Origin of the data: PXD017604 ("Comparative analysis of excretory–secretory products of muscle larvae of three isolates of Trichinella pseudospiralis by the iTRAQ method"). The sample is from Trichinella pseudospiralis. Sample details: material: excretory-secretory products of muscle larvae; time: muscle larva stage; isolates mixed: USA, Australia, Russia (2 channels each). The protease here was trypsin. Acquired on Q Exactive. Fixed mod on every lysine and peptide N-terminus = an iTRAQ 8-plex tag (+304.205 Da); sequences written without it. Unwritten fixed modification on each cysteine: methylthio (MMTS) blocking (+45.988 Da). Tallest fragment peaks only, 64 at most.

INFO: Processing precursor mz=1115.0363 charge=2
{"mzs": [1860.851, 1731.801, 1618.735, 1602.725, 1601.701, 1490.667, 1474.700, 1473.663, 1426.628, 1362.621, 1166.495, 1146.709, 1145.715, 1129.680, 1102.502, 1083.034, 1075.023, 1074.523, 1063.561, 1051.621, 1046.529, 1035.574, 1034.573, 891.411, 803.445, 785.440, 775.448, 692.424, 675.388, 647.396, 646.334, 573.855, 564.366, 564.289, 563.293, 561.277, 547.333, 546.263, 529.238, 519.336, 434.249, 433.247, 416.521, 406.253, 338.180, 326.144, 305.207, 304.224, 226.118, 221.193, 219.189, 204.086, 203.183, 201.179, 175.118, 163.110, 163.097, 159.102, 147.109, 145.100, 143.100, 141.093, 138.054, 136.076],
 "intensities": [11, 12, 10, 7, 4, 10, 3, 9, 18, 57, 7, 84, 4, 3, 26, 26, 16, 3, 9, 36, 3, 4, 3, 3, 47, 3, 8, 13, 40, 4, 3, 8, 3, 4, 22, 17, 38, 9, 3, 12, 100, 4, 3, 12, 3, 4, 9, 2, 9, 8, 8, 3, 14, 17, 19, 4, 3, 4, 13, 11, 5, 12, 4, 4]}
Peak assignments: y1 = 175.118 | y2 = 338.180 | y4 = 563.293 | y9 = 1166.495 | y11 = 1426.628 | b1 = 434.249 | b2 = 547.333 | b3 = 675.388 | b4 = 803.445 | b6 = 1063.561 | y4-NH3 = 546.263 | y9-CH4SO = 1102.502 | y12-CH4SO = 1490.667 | y13-CH4SO = 1618.735 | y14-CH4SO = 1731.801 | b4-H2O = 785.440 | b6-NH3 = 1046.529 | a1 = 406.253 | a2 = 519.336 | a3 = 647.396 | a4 = 775.448 | precursor-CH4SO^2 = 1083.034 | internal PNN = 326.144 | Imm-Y = 136.076 | intact tag = 305.207
Candidate: EIQQPYPNNM(ox)MPQYR (confidence 50%) / EIQQPYPNNMM(ox)PQYR (confidence 45%)
Positional isomers that this scan does not fully resolve.
Measured neutral mass: 2228.058 Da